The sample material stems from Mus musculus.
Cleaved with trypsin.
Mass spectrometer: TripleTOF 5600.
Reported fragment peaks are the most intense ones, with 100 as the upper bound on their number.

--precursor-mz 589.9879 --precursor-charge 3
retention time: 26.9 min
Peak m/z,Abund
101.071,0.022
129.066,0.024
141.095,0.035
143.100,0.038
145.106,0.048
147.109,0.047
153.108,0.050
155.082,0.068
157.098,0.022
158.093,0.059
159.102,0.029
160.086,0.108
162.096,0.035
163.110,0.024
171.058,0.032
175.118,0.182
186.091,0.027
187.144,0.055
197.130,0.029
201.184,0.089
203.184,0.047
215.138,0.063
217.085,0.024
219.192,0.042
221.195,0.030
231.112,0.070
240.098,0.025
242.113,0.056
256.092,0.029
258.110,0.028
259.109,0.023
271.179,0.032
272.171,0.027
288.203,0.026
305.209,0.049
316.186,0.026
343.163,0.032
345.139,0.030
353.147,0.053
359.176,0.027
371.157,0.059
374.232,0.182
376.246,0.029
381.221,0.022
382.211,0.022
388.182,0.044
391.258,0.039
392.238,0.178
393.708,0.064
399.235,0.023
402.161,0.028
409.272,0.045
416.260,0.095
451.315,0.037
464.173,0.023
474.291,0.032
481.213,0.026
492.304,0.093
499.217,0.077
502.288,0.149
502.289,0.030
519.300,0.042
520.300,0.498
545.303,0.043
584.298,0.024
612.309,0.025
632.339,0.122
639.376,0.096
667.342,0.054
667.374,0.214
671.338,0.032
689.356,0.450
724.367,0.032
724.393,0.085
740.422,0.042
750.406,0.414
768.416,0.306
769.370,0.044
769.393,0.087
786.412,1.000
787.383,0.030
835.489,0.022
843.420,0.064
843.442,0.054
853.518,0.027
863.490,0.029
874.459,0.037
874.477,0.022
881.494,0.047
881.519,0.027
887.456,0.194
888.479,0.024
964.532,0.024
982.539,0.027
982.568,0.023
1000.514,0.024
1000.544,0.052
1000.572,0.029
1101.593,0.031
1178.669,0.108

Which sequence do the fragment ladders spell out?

The precursor's neutral mass is 1766.942 Da, given m/z 589.9879 and charge 3+.

y series, C-terminal end first, starting from the mass of water plus a proton (19.018):
y1 175.118: +156.100 = R
y2 288.203: +113.085 = L/I
y3 416.260: +128.057 = Q
y4 545.303: +129.043 = E
y5 632.339: +87.036 = S
y6 689.356: +57.017 = G
y7 786.412: +97.056 = P
y8 887.456: +101.044 = T
y9 1000.544: +113.088 = L/I
y10 1101.593: +101.049 = T
Between the last y ion and the whole peptide (MH+): 666.36 = residues not identified by this step

b ions in order from the N-terminus, measured from a proton (1.007):
b1 392.238: +391.231 = S with the terminal +304.21
b2 520.300: +128.062 = Q
b3 667.374: +147.074 = F
b4 768.416: +101.042 = T
b5 881.494: +113.078 = L/I
b6 982.539: +101.045 = T

The spectrum matches [+304.2054]-SQFTITPGSEQIR, whose calculated mass is 1766.947 Da. The ladders do not distinguish L from I.

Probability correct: 99%
What each peak is:
101.071: Q immonium
155.082: int(PG)
158.093: y1-NH3
175.118: y1
187.144: int(TI-CO)
215.138: int(TI)
242.113: int(PGS)
271.179: y2-NH3
288.203: y2
305.209: cleaved tag
316.186: int(TIT)
343.163: int(TPGS)
345.139: int(SEQ)
371.157: int(PGSE)
392.238: b1
393.708: y7 2+
399.235: y3-NH3
402.161: int(GSEQ)
416.260: y3
492.304: a2
502.289: b2-H2O
520.300: b2
545.303: y4
632.339: y5
639.376: a3
667.374: b3
671.338: y6-H2O
689.356: y6
740.422: a4
750.406: b4-H2O
768.416: b4
769.393: y7-NH3
786.412: y7
863.490: b5-H2O
881.494: b5
887.456: y8
964.532: b6-H2O
982.539: b6
1000.544: y9
1101.593: y10